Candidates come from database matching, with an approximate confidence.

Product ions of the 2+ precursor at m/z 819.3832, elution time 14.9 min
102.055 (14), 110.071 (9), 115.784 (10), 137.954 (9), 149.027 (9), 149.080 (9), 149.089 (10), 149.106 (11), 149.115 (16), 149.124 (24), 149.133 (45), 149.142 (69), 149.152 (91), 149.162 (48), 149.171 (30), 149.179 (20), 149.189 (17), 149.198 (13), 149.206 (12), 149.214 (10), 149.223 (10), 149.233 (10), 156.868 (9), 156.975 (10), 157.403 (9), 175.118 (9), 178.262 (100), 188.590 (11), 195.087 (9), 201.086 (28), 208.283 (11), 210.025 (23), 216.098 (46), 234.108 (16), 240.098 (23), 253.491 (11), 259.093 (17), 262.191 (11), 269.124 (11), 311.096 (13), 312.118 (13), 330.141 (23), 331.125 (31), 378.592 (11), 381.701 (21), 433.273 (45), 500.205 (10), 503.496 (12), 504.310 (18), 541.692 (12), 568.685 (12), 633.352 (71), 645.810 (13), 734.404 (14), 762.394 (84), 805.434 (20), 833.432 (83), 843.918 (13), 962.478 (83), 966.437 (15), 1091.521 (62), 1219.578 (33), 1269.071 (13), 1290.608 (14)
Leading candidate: [TMTpro]-QAEEAEEQANTN
Estimated confidence: high
Lower-ranked matches: none
PTMs: a TMTpro tag on the N-terminus
Formula: C59[13C]7H105N17[15N]2O29
Theoretical neutral mass: 1636.7501 Da
Mass error: +1.1 ppm
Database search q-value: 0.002
Precursor neutral mass: 1636.752 Da
Order taken from the database: T11-N12
Peak assignments: 762.394 [b4], 833.432 [b5], 962.478 [b6], 633.352 [b3], 1091.521 [b7], 216.098 [y2-H2O], 433.273 [b1], 1219.578 [b8], 331.125 [y3-NH3], 330.141 [y3-H2O], 805.434 [a5], 504.310 [b2], 234.108 [y2], 734.404 [a4], 1290.608 [b9], 102.055 [imm E]

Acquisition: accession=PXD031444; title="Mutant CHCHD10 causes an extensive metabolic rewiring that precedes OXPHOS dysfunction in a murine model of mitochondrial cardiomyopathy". Species: Mus musculus. Sample details: material: heart. The digest was prepared with trypsin. Fragment spectra were generated by HCD and measured on Orbitrap Fusion Lumos.